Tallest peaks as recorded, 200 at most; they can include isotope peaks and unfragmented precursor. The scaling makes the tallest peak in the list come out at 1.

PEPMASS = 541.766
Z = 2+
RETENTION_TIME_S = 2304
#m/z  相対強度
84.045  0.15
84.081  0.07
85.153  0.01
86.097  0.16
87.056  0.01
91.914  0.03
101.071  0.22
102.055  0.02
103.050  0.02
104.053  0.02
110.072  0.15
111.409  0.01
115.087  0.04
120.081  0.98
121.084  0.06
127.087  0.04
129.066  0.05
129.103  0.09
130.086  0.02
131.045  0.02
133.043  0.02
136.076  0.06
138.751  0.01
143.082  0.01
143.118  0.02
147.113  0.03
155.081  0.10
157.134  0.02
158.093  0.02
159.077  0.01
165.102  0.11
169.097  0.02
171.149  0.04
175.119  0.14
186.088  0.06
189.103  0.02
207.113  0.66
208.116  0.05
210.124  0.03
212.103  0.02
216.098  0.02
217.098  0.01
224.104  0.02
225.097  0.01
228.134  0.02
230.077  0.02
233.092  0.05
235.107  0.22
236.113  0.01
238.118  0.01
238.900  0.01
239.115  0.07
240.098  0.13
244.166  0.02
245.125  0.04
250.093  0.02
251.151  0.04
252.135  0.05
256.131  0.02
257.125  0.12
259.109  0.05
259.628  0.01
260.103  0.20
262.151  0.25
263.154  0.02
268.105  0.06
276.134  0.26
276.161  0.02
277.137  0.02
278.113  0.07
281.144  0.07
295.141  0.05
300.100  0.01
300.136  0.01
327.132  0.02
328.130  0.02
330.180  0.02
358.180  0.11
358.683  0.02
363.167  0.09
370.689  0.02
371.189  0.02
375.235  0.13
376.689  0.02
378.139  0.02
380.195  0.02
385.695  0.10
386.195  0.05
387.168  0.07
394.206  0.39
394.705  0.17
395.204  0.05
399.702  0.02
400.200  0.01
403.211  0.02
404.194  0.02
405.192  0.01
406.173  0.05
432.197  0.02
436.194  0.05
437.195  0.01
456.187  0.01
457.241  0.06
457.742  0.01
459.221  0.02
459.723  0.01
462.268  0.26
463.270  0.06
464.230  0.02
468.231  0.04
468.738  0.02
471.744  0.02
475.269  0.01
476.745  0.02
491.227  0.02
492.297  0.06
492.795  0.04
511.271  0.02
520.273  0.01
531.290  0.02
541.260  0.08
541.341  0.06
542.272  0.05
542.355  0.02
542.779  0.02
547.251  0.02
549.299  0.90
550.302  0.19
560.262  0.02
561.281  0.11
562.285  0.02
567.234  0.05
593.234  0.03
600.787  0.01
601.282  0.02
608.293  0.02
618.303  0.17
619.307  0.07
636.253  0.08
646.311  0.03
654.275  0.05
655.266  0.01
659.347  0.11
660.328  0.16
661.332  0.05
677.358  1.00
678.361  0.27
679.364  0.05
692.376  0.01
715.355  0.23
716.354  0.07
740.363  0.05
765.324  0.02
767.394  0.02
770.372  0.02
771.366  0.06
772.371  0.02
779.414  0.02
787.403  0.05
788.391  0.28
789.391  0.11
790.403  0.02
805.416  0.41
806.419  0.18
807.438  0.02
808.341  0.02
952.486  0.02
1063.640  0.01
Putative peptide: [Carbamyl]-SFQQSSLSR - near certain, 99%
PTMs: carbamylation on the N-terminus
Cleavages seen: 8 of 8
From protein: Matrin-3 (MATR3, P43243)
Location: 4-12
Taxon: Homo sapiens
Order not fixed by the main ion series: none
Fragment annotation: 677.358 -> y6, 120.081 -> Imm-F, 549.299 -> y5, 805.416 -> y7, 394.206 -> y7-H2O²⁺, 788.391 -> y7-NH3, 678.361 -> y6 13C, 462.268 -> y4, 276.134 -> int(FQ), 262.151 -> y2, 101.071 -> Imm-Q, 260.103 -> b2-H2O, 550.302 -> y5 13C, 806.419 -> y7 13C, 394.705 -> y7-H2O²⁺ 13C, 660.328 -> y6-NH3, 86.097 -> Imm-L/I, 84.045 -> Imm-Q-NH3, 175.119 -> y1, 375.235 -> y3, 257.125 -> int(QQ), 789.391 -> y7-NH3 13C, 659.347 -> y6-H2O, 278.113 -> b2, 463.270 -> y4 13C, 121.084 -> Imm-F 13C, 661.332 -> y6-NH3 13C, 679.364 -> y6 13C2, 406.173 -> b3, 787.403 -> y7-H2O, 395.204 -> y7-H2O²⁺ 13C2, 245.125 -> y2-NH3, 468.231 -> y8-NH3²⁺, 531.290 -> y5-H2O, 952.486 -> y8, 404.194 -> int(FQQ), 131.045 -> b1, 403.211 -> y7²⁺, 277.137 -> int(FQ) 13C, 476.745 -> y8²⁺, 491.227 -> int(FQQS), 330.180 -> y6-H2O²⁺, 216.098 -> int(QS), 158.093 -> y1-NH3, 103.050 -> a1, 263.154 -> y2 13C

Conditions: The biological source of the sample is Homo sapiens. The sample: strain: U2OS; treatment: untreated; time: 0 h; extract: His10-SUMO-2 conjugate purification (denaturing). Digested with trypsin. The method of fragmentation was HCD.